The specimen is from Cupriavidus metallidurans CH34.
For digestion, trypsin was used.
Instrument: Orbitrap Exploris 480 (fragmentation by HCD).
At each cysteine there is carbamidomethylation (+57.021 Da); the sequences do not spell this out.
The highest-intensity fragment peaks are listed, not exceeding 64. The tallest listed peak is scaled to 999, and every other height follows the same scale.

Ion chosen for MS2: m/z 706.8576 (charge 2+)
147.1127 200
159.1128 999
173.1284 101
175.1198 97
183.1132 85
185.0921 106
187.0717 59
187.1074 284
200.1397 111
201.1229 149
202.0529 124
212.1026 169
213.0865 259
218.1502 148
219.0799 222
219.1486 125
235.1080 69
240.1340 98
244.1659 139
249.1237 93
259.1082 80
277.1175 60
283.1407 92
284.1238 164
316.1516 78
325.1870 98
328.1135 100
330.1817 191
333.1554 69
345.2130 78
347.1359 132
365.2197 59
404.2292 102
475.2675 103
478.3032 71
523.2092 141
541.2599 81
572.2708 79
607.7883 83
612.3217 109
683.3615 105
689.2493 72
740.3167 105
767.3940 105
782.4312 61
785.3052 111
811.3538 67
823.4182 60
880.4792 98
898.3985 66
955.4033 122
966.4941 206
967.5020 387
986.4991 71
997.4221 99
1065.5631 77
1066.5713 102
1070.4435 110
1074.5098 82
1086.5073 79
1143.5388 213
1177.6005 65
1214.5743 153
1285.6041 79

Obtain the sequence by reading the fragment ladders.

The precursor appears at m/z 706.8576 with charge 2+; its neutral mass is 1411.701 Da.

From a start of water plus a proton (19.018), the y ions read from the C-terminal end:
y1 147.1127: +128.0949 = K
y2 218.1502: +71.0375 = A
y3 365.2197: +147.0695 = F
y4 478.3032: +113.0835 = L/I
y 767.3940: +289.0908 = a mass that would fit C(+57.02) + E
y 880.4792: +113.0852 = L/I
y 967.5020: +87.0228 = S
y 1066.5713: +99.0693 = V
From the final y ion to the whole peptide (MH+): 346.14 = an unassigned stretch

In the b series, reading runs from the N-terminus and begins at a proton (1.007):
b2 219.0799: +218.0726 = a mass that would fit A + M(+15.99), or M + S
b3 347.1359: +128.0560 = Q

So far the sequence reads <218.0726>QVSL<289.0908>LFAK, with masses in place of the unread parts. L stands for leucine or isoleucine, which have the same mass.

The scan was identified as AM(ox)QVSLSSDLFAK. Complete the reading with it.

218.0726 = AM(ox) (calculated 218.073)
289.0908 = SSD (calculated 289.091)
Calculated mass 1411.702 Da; observed 1411.701 Da.

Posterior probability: 99%
Fragment annotation:
147.1127  y1+
200.1397  y2-H2O+
201.1229  y2-NH3+
218.1502  y2+
219.0799  b2+
283.1407  b3-CH4SO+
347.1359  b3+
365.2197  y3+
478.3032  y4+
767.3940  y7+
880.4792  y8+
967.5020  y9+
1066.5713  y10+
1177.6005  y11-NH3+
Probable second peptide in the scan: SVEFEKPNLTDPDAAAGGSCVAHAWAK (4+, m/z 707.84): b2+ 187.1074, b3+ 316.1516, y3+ 404.2292, y4+ 475.2675, y5+ 612.3217, y6+ 683.3615, y7+ 782.4312, y11+ 1143.5388, y12+ 1214.5743, y13+ 1285.6041